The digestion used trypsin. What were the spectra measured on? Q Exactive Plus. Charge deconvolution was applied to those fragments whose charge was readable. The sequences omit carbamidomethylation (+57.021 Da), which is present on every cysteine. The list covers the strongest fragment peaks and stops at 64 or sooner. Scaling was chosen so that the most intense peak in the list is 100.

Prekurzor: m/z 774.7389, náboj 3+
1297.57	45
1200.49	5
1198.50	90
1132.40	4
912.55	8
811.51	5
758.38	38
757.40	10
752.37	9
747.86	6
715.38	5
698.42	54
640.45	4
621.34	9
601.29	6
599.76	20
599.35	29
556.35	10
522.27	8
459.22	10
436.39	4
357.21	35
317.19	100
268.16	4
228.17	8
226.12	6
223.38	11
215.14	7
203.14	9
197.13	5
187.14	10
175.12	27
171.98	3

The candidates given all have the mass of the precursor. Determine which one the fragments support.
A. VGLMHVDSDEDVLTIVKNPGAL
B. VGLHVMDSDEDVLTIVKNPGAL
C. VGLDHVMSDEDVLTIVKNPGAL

Which one? C, VGLDHVMSDEDVLTIVKNPGAL. Per candidate, the matched b and y ions number 10 for A, 10 for B and 12 for C.

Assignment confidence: almost certain
Interpreted peaks: 187.14 int. LT-CO | 197.13 int. LT-H2O | 203.14 y2 | 215.14 int. LT | 226.12 int. PGA | 228.17 int. VK | 357.21 y4 | 522.27 b5 | 599.35 y6 | 599.76 b11++ | 621.34 b6 | 698.42 y7 | 752.37 b7 | 811.51 y8 | 912.55 y9 | 1198.50 b11 | 1297.57 b12